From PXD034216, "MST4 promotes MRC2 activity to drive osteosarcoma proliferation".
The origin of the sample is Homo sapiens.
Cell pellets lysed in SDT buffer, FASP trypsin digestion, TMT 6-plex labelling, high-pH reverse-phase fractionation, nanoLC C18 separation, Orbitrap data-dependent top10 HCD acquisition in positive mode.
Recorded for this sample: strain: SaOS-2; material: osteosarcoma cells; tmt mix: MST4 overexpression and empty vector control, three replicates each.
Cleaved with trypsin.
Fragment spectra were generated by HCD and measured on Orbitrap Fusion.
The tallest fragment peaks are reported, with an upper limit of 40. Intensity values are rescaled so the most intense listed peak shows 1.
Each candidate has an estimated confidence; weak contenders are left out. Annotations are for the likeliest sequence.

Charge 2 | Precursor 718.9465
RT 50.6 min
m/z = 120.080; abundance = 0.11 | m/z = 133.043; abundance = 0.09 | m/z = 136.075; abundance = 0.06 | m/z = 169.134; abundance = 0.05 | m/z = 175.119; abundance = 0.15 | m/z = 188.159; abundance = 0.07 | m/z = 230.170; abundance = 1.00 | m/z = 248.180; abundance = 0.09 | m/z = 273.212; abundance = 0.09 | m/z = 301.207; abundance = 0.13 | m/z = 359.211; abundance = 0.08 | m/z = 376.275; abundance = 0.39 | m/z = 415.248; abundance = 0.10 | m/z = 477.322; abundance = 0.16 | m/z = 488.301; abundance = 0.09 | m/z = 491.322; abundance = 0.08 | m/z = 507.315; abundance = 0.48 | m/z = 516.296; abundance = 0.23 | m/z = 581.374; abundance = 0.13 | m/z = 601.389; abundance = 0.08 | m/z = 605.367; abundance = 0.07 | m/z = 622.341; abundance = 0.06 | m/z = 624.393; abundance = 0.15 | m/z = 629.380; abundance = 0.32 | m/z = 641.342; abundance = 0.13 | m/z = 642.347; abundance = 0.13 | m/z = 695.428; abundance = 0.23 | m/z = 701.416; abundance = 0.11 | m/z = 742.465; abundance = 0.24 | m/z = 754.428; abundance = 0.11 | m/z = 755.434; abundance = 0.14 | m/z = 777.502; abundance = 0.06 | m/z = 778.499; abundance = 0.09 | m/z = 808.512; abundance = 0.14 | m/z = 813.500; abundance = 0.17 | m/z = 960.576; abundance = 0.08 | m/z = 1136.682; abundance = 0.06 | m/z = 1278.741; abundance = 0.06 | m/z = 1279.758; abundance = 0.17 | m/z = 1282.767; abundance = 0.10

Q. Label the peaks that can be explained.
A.
y_1	376.275
y_2	477.322
y_3	624.393
y_4	695.428
y_5	808.512
y_8	1136.682
b_1	301.207
b_2	415.248
b_3	516.296
b_4	629.380
b_5	742.465
b_6	813.500
b_7	960.576
a_1	273.212
a_3	488.301
a_4	601.389
imm(F)	120.080
intact tag	230.170

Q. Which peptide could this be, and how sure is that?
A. (+229.16)-ANTLIAFTK(+229.16)
Conf.: 99%
Alternative assignments: nothing close